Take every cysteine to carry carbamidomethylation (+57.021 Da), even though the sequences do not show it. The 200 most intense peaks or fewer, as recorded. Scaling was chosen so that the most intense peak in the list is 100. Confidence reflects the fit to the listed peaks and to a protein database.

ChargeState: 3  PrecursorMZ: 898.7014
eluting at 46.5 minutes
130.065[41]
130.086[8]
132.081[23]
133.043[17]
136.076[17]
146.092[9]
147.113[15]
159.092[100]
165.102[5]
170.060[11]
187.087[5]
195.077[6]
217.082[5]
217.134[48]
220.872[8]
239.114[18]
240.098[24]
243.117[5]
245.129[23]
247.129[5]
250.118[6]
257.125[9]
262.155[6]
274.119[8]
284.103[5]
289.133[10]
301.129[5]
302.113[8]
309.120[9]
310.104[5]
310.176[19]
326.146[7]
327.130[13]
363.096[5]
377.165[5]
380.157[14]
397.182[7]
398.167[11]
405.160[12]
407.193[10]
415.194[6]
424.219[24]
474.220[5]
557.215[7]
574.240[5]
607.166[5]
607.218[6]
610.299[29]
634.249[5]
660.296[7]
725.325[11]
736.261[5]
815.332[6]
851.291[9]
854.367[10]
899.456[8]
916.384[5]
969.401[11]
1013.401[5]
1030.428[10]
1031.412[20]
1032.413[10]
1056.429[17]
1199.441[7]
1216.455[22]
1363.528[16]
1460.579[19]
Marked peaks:
147.113,y1
310.176,y2
424.219,y3
610.299,y4
725.325,y5
854.367,y6
969.401,y7
1056.429,y8
1216.455,y9
1363.528,y10
1460.579,y11
257.125,b2
415.194,b4
130.086,y1-NH3
407.193,y3-NH3
1199.441,y9-NH3
239.114,b2-H2O
240.098,b2-NH3
326.146,b3-H2O
327.130,b3-NH3
397.182,b4-H2O
398.167,b4-NH3
557.215,b5-H2O
815.332,b7-NH3
916.384,b8-NH3
1030.428,b9-H2O
1031.412,b9-NH3
217.082,internal TD
217.134,internal PF-CO
245.129,internal PF
274.119,internal DW-CO
289.133,internal CK
301.129,internal WN
302.113,internal DW
363.096,internal CSD
405.160,internal PFC
474.220,internal KETD
607.218,internal PFCSD
736.261,internal PFCSDE
133.043,imm C(cam)
136.076,imm Y
159.092,imm W
1032.413,b9-NH3 M+1
Leading candidate: QQSACKETDWPFCSDEDWNYK
Confidence: near certain, 99%
PTMs: only the fixed ones; Elemental formula: C116H160N30O41S2; Calculated mass: 2693.0799 Da; Protein's organism: Equus caballus; Measured neutral mass: 2693.082 Da; Residues whose order the peaks leave open: S3-A4, C5-W10

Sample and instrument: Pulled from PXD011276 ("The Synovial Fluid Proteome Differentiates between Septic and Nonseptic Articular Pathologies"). The analysed material came from Equus caballus. The sample: material: synovial fluid; health: healthy; collection: post mortem, abattoir; extract: ProteoMiner low-abundance protein enrichment, on-bead tryptic digest. For digestion, trypsin was used. Analysis was carried out on Q Exactive.